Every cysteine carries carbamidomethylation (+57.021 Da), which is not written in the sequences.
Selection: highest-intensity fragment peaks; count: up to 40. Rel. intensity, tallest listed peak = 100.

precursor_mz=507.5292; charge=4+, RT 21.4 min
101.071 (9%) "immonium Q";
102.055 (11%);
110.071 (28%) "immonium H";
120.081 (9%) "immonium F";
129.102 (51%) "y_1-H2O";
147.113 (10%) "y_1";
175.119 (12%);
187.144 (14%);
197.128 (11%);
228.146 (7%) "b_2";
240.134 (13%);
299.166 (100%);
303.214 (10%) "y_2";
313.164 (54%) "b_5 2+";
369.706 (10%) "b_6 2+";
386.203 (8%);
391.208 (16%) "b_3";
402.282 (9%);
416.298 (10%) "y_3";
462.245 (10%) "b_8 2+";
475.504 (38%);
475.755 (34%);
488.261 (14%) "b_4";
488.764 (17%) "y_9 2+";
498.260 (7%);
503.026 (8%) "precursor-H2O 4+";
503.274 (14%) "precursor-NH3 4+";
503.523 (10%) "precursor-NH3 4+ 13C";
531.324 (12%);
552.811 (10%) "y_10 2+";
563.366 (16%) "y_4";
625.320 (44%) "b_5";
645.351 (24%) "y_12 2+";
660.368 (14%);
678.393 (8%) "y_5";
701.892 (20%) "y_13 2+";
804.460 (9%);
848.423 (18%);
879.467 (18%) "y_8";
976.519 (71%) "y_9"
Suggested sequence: ARYPHLGQKPGGSDFLRK 0.99
Chemical formula: C91H143N29O24; Mass error: +0.8 ppm; Bond coverage: 13 of 17; Source protein: cAMP-regulated phosphoprotein 19 (ARPP19, P56211); Taxon: Homo sapiens; Order not shown by the fragments: A1-R2, G7-Q8, G11-S13

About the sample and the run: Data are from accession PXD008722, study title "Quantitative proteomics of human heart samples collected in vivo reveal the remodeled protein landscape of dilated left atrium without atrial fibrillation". Derived from Homo sapiens. Sample conditions: material: right atrium biopsy; clinical group: mitral valve regurgitation; fraction: 6. Digestion: trypsin. The mass spectrometer used was Q Exactive, with HCD as the fragmentation method.